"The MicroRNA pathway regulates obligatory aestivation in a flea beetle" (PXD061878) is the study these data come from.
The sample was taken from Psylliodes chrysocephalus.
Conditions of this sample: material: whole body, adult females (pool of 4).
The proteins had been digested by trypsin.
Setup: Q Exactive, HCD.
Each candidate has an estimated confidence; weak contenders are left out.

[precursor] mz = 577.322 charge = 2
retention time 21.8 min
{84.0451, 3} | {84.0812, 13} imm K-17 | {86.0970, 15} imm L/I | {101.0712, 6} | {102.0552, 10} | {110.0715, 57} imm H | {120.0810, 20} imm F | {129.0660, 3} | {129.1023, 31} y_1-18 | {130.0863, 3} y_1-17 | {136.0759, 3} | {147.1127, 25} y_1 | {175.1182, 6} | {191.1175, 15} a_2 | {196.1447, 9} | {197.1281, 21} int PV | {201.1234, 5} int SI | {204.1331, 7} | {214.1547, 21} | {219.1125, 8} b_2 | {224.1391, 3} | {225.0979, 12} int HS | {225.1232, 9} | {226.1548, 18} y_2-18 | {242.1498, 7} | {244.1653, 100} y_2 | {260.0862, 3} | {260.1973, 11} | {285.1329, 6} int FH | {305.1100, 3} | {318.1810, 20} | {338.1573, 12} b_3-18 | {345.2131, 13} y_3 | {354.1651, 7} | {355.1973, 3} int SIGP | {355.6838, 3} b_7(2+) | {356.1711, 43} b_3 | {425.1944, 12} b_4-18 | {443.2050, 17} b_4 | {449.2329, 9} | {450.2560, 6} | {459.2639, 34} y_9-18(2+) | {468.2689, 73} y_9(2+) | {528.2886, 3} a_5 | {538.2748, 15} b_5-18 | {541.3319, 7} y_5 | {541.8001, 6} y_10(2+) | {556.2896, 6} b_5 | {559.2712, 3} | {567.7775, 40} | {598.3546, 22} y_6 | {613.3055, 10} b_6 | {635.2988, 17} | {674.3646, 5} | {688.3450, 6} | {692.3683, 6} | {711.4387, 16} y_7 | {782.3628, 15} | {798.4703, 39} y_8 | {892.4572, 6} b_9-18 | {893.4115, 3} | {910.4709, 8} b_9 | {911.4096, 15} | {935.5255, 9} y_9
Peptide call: AFHSIGPVTPK [near certain, 99%]
PTMs: none; Theoretical neutral mass: 1152.6291 Da; Intensity explained: 73%; Cleavages seen: 10 of 10; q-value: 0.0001; Taxon: Psylliodes chrysocephalus; Order not shown by the fragments: none